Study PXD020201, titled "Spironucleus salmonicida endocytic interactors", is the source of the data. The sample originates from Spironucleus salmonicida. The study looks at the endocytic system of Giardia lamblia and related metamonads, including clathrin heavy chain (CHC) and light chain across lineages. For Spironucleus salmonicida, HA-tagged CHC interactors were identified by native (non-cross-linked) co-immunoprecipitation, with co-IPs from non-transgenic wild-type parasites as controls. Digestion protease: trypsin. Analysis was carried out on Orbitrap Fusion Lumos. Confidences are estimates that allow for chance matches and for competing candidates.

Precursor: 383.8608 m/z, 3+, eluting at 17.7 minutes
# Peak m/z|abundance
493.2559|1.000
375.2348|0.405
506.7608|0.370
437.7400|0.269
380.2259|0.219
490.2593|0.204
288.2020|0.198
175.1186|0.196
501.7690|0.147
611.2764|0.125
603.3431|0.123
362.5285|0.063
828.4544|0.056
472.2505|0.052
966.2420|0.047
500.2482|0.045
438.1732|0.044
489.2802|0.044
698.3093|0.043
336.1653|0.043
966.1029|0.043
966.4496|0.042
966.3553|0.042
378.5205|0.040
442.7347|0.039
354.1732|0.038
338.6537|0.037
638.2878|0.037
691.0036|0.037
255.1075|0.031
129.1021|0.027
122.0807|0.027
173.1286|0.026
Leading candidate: M(+15.99)QDRLDSIR
Estimated probability: 99%
Chemical formula: C45H80N16O17S
Calculated monoisotopic mass: 1148.5608 Da
Bonds covered: 8 of 8
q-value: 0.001
Organism: Spironucleus salmonicida
Neutral mass: 1148.561 Da
Fragment ions:
493.2559 → y8-NH3 2+
375.2348 → y3
437.7400 → y7 2+
380.2259 → y6 2+
490.2593 → y4
288.2020 → y2
175.1186 → y1
501.7690 → y8 2+
603.3431 → y5
362.5285 → precursor-CH4SO 3+
472.2505 → y4-H2O
500.2482 → DRLD internal